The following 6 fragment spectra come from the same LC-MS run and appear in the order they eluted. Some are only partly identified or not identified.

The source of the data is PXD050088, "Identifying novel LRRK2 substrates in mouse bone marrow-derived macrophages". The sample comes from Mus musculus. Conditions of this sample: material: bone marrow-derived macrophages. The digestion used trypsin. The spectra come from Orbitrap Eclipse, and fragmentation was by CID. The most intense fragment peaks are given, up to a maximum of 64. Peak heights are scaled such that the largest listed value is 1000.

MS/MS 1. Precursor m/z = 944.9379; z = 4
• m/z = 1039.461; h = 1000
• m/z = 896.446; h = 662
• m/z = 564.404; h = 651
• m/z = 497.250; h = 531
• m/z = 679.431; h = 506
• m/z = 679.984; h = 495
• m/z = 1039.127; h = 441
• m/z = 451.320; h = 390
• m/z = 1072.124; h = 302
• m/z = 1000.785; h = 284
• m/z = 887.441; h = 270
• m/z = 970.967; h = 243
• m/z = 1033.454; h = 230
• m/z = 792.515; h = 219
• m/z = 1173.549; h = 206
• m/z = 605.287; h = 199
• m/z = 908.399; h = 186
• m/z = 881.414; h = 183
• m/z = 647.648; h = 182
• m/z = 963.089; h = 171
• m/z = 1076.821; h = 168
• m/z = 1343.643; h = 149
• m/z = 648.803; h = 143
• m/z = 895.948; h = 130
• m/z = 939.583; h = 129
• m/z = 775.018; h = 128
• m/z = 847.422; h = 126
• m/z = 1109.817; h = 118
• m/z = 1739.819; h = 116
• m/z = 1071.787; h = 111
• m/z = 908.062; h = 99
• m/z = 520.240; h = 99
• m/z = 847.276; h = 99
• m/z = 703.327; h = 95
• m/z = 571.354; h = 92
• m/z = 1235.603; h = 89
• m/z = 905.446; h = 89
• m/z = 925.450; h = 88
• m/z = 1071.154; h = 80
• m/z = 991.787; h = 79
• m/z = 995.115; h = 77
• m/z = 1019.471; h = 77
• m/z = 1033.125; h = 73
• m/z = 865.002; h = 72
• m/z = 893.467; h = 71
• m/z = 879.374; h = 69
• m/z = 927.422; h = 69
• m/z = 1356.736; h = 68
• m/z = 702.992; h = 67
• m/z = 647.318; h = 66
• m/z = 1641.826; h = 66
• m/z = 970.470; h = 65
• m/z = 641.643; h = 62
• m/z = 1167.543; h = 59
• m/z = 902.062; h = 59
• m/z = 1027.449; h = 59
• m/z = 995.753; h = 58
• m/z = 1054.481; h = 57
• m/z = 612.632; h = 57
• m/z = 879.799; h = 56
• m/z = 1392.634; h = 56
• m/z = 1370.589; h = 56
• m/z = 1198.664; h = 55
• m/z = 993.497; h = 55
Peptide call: [+304.2071]-SSGGREDSESPGTQRSN[+0.9840]S[+79.9663]SEASSGDFLDLK[+304.2071] (moderate, 75%) or [+304.2071]-SSGGREDSESPGTQ[+0.9840]RSNS[+79.9663]SEASSGDFLDLK[+304.2071] (very weak, 15%)
Peaks accounted for for the leading candidate:
y1+: 451.320
y2+: 564.404
y3+: 679.431
y4+: 792.515
y5+: 939.583
y8+: 1198.664
y10+: 1356.736
y13+: 1739.819
y23++: 1392.634
b7+: 993.497
b7++: 497.250
b9++: 605.287
b10++: 648.803
b15+++: 612.632
b16+++: 641.643
b17++: 1019.471
b17+++: 679.984
b26+++: 995.753
b28+++: 1071.787
y13-H3PO4+: 1641.826
y21-H3PO4++: 1235.603
y23-H3PO4++: 1343.643
b25-H3PO4++: 1370.589
b28+++ 13C: 1072.124

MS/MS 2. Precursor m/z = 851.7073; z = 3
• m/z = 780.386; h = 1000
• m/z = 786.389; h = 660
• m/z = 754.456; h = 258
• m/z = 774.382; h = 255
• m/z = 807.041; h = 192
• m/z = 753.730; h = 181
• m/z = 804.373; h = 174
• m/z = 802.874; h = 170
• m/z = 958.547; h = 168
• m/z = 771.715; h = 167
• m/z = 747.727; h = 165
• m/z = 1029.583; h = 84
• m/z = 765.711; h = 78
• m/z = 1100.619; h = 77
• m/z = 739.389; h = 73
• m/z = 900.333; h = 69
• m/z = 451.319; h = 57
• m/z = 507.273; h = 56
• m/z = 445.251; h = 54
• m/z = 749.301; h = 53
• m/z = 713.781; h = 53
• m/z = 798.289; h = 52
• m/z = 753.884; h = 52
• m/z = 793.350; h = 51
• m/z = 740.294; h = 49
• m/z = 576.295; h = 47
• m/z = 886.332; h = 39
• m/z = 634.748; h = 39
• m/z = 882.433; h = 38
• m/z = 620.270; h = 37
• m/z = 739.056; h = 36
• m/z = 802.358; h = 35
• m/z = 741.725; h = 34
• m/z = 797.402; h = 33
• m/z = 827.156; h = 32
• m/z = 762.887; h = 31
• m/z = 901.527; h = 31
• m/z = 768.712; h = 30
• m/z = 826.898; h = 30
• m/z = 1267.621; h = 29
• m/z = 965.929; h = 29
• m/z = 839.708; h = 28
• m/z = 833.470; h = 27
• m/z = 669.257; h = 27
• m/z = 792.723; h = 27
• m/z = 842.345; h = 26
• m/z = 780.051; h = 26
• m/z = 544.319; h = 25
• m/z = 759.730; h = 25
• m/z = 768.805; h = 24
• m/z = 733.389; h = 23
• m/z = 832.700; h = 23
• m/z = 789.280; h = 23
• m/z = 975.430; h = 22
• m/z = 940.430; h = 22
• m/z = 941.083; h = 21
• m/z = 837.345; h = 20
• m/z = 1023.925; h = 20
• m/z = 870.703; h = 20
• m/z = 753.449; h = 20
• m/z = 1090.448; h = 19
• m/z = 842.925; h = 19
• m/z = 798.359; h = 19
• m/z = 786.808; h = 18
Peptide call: [+304.2071]-SDS[+79.9663]STS[+79.9663]RTS[+79.9663]AAGFPLVAAQR (very weak, 35%) or [+304.2071]-SDS[+79.9663]STS[+79.9663]RT[+79.9663]SAAGFPLVAAQR (very weak, 20%) or [+304.2071]-SDS[+79.9663]STSRT[+79.9663]S[+79.9663]AAGFPLVAAQR (very weak, 10%) or [+304.2071]-SDS[+79.9663]S[+79.9663]TSRTS[+79.9663]AAGFPLVAAQR (very weak, 10%)
Positional isomers that this scan does not fully resolve.
Peaks accounted for for the leading candidate:
y4+: 445.251
y5+: 544.319
y7+: 754.456
y8+: 901.527
y9+: 958.547
y10+: 1029.583
y11+: 1100.619
y12+: 1267.621
y14++: 762.887
y17++: 940.430
y18++: 1023.925
b2+: 507.273
b11++: 798.289
b13++: 900.333
b17++: 1090.448
y14-H2O++: 753.884
y15-H3PO4++: 797.402
b3-H3PO4+: 576.295
b8-H2O++: 634.748
b10-H3PO4++: 713.781
b11-H3PO4++: 749.301
b11-H2O++: 789.280

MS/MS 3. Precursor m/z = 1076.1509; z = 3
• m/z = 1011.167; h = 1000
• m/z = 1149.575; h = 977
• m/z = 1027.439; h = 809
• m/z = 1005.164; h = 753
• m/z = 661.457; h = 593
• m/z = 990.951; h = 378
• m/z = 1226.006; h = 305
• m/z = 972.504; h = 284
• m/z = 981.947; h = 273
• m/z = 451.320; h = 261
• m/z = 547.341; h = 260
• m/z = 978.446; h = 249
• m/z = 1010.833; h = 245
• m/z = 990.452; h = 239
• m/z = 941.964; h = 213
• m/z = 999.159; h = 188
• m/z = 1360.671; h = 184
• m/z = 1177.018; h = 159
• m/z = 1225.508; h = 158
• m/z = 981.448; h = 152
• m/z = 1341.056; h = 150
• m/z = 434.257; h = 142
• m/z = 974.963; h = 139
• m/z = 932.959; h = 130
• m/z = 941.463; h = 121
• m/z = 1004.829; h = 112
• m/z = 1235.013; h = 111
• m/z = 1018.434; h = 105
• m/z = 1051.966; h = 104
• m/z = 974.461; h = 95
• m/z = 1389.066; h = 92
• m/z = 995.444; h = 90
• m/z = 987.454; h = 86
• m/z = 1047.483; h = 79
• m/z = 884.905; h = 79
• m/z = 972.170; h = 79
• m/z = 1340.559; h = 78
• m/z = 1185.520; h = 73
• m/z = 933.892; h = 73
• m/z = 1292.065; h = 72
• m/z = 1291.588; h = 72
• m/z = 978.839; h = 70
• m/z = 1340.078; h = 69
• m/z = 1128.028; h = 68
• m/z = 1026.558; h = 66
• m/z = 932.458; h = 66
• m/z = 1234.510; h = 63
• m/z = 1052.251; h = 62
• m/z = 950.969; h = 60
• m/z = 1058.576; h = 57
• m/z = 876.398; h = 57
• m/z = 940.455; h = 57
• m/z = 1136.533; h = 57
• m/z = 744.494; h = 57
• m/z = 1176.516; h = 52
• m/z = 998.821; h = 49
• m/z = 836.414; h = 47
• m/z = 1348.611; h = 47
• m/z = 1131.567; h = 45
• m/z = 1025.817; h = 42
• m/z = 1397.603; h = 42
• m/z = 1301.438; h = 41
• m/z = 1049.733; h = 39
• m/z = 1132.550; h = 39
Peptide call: [+304.2071]-EIPFNEDPNPNTHS[+79.9663]S[+79.9663]GPST[+79.9663]PLK[+304.2071] (weak, 50%) or [+304.2071]-EIPFNEDPNPNT[+79.9663]HS[+79.9663]SGPST[+79.9663]PLK[+304.2071] (very weak, 15%) or [+304.2071]-EIPFNEDPNPNT[+79.9663]HSS[+79.9663]GPST[+79.9663]PLK[+304.2071] (very weak, 10%) or [+304.2071]-EIPFNEDPNPNTHS[+79.9663]S[+79.9663]GPS[+79.9663]TPLK[+304.2071] (very weak, 5%)
Positional isomers that this scan does not fully resolve.
Peaks accounted for for the leading candidate:
y1+: 451.320
y3+: 661.457
y6+: 1026.558
y13++: 933.892
y20++: 1340.559
b1+: 434.257
b2+: 547.341
b7+: 1149.575
b9+: 1360.671
y4-H3PO4+: 744.494
y13-H3PO4++: 884.905
y15-H3PO4++: 990.452
b7-H2O+: 1131.567
b7-NH3+: 1132.550
b16-H3PO4++: 1051.966
b19-H3PO4++: 1234.510
y15-H3PO4++ 13C: 990.951
b19-H3PO4++ 13C: 1235.013
y20++ 13C: 1341.056

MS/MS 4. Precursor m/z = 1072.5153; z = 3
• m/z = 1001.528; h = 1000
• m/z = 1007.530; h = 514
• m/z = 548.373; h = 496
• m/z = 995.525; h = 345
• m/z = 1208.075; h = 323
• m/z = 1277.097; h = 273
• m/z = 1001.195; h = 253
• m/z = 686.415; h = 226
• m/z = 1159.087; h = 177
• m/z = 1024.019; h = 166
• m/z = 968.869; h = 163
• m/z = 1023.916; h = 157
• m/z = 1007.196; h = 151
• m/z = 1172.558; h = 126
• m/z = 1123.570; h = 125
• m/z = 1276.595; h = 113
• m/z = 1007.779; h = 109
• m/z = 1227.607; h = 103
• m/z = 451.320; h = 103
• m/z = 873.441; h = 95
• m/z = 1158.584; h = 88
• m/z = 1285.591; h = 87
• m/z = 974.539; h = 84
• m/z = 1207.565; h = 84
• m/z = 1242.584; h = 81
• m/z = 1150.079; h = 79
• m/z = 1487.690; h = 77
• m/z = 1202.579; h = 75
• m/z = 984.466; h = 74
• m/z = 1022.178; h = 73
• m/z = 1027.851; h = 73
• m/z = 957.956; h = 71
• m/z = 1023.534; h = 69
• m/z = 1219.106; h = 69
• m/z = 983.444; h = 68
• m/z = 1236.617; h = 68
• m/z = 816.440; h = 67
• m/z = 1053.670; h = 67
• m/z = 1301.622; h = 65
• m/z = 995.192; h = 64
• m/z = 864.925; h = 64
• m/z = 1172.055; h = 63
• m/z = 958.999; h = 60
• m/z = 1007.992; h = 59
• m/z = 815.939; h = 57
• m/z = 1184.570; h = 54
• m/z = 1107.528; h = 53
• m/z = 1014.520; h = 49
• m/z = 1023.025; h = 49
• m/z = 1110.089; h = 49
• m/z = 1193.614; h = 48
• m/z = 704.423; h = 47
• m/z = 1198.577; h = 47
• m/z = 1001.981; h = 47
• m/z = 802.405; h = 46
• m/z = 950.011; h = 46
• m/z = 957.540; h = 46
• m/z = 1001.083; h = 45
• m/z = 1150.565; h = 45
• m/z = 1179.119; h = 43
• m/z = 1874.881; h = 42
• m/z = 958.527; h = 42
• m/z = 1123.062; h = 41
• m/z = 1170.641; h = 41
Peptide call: [+304.2071]-SSK[+304.2071]AS[+79.9663]LGS[+79.9663]LEGEVEAEASS[+79.9663]PK[+304.2071] (very weak, 25%) or [+304.2071]-SS[+79.9663]K[+304.2071]AS[+79.9663]LGSLEGEVEAEASS[+79.9663]PK[+304.2071] (very weak, 20%) or [+304.2071]-SS[+79.9663]K[+304.2071]ASLGS[+79.9663]LEGEVEAEASS[+79.9663]PK[+304.2071] (very weak, 20%) or [+304.2071]-S[+79.9663]SK[+304.2071]AS[+79.9663]LGSLEGEVEAEASS[+79.9663]PK[+304.2071] (very weak, 10%)
Positional isomers that this scan does not fully resolve.
Peaks accounted for for the leading candidate:
y1+: 451.320
y2+: 548.373
y4+: 802.405
y5+: 873.441
y9+: 1301.622
y11+: 1487.690
b10++: 864.925
b12++: 957.956
b15++: 1107.528
b16++: 1172.055
b17++: 1207.565
y4-H3PO4+: 704.423
y6-H2O+: 984.466
b10-H3PO4++: 815.939
b14-H3PO4++: 1023.025
b16-H3PO4++: 1123.062
b17-H3PO4++: 1158.584
b17-H2O++: 1198.577
b18-NH3++: 1242.584
b19-H3PO4++: 1285.591
b10-H3PO4++ 13C: 816.440
b14-H3PO4++ 13C: 1023.534
b17-H3PO4++ 13C: 1159.087
b16++ 13C: 1172.558

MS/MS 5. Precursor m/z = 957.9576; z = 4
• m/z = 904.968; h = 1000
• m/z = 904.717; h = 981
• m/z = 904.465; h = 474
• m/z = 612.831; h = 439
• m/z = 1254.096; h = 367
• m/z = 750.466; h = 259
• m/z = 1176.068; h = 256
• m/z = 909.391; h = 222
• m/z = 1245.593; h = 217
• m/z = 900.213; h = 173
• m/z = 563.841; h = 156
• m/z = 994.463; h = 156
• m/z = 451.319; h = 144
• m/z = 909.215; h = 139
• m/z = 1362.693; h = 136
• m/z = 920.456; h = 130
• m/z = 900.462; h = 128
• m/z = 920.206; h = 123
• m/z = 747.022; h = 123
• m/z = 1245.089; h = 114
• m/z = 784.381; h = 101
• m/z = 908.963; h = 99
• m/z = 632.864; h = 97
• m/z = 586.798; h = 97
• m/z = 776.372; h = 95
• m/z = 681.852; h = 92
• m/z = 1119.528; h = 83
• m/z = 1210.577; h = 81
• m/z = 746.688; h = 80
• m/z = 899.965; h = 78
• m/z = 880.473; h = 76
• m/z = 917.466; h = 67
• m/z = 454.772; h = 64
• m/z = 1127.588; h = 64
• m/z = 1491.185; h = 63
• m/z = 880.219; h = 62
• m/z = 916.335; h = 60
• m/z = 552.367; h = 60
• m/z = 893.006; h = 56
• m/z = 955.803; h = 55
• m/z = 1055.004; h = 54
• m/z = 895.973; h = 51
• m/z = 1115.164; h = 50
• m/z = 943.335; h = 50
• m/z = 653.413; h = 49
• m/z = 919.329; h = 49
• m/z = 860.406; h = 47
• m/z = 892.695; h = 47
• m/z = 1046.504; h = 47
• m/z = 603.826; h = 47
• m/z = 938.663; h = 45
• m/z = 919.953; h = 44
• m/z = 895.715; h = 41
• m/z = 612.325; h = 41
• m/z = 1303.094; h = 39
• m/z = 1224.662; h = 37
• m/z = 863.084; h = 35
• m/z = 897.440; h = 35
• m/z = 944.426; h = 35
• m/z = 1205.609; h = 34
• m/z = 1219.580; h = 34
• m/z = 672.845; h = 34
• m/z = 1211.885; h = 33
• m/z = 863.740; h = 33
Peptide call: [+304.2071]-HQVRT[+79.9663]PS[+79.9663]PLALEDTVELSS[+79.9663]PPLS[+79.9663]PTTK[+304.2071] (strong, 85%) or [+304.2071]-HQVRT[+79.9663]PS[+79.9663]PLALEDTVELS[+79.9663]SPPLS[+79.9663]PTTK[+304.2071] (very weak, 10%)
Positional isomers that this scan does not fully resolve.
Modified residues: a TMTpro tag on the N-terminus, phosphorylation on T5, phosphorylation on S7, phosphorylation on S19, phosphorylation on S23 and a TMTpro tag on K27
Elemental formula: C143[13C]14H264N36[15N]4O61P4
Theoretical neutral mass: 3827.8087 Da
Peaks accounted for for the leading candidate:
y1+: 451.319
y2+: 552.367
y3+: 653.413
y4+: 750.466
y5+: 917.466
y8+: 1224.662
y8++: 612.831
b10++: 776.372
b12++: 897.440
b15++: 1055.004
b16++: 1119.528
b16+++: 746.688
b17++: 1176.068
b17+++: 784.381
b18++: 1219.580
b19++: 1303.094
y8-H3PO4++: 563.841
y8-H2O++: 603.826
b5-H3PO4++: 454.772
b7-H3PO4++: 586.798
b18-H2O++: 1210.577
b19-H3PO4++: 1254.096
b23-H3PO4++: 1491.185
b16+++ 13C: 747.022

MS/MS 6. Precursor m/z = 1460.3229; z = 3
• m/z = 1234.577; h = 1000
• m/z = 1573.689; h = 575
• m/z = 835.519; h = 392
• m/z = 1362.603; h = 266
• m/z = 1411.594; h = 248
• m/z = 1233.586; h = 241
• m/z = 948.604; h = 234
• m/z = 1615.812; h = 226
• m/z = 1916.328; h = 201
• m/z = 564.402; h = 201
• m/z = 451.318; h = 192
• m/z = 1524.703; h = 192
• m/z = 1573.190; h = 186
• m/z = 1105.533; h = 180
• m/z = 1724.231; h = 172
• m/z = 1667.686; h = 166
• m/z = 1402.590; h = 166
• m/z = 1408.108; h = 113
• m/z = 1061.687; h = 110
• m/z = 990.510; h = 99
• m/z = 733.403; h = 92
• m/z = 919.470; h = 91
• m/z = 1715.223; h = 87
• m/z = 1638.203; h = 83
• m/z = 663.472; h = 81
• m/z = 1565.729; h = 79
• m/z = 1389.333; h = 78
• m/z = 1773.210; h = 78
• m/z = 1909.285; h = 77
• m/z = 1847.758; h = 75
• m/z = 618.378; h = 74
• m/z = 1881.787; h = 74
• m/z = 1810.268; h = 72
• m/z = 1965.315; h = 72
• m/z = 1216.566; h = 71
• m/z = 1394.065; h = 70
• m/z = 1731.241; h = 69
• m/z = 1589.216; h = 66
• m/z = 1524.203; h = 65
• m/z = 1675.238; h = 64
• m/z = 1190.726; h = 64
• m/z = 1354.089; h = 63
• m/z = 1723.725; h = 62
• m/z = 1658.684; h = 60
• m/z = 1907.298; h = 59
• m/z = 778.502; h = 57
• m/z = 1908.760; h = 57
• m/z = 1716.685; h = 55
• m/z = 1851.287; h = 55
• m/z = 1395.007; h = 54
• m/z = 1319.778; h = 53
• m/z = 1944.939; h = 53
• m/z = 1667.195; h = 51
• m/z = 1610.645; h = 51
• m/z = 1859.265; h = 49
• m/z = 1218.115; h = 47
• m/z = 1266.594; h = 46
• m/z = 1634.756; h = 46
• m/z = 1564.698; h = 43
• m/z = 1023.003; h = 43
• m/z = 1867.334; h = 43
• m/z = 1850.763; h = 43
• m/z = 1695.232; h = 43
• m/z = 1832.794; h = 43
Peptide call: [+304.2071]-ALEN[+0.9840]GEADEPS[+79.9663]FSDPEDFVDDVS[+79.9663]EEELLGDVLK[+304.2071] (strong, 90%)
Modified residues: a TMTpro tag on the N-terminus, deamidation on N4, phosphorylation on S11, phosphorylation on S23 and a TMTpro tag on K33
Elemental formula: C171[13C]14H284N36[15N]4O77P2
Theoretical neutral mass: 4377.9363 Da
Peaks accounted for:
y1+: 451.318
y2+: 564.402
y3+: 663.472
y4+: 778.502
y5+: 835.519
y6+: 948.604
y7+: 1061.687
y8+: 1190.726
y9+: 1319.778
y11+: 1615.812
y14+: 1944.939
y19++: 1266.594
y24++: 1573.190
y26++: 1695.232
b3+: 618.378
b4+: 733.403
b6+: 919.470
b7+: 990.510
b8+: 1105.533
b9+: 1234.577
b14+: 1847.758
y24-H3PO4++: 1524.203
b9-H2O+: 1216.566
b13-H3PO4+: 1634.756
y24-H3PO4++ 13C: 1524.703
y24++ 13C: 1573.689